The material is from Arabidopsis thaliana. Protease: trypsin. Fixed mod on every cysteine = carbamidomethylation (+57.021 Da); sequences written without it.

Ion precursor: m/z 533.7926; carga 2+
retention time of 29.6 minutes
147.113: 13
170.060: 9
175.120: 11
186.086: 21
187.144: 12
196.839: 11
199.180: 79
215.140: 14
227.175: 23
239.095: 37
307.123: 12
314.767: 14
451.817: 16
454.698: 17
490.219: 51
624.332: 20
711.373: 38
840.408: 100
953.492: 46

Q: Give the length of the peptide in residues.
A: The peptide has 9 residues.

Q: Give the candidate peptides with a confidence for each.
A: ILESSNLYK (confidence 0.99)

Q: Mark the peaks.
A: y7 840.408 | a2 199.180 | y8 953.492 | y6 711.373 | b2 227.175 | y5 624.332 | y1 147.113

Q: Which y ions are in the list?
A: y1, y5, y6, y7 and y8.

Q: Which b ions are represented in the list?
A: b2.

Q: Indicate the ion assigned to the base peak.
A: At m/z 840.408 the ion is y7, which denotes the last 7 residues (ESSNLYK), charge 1+.

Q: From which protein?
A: Mediator-associated protein 3 (At5g42060, Q9FHX8), residues 26 to 34; number of other genes with the same peptide: 1.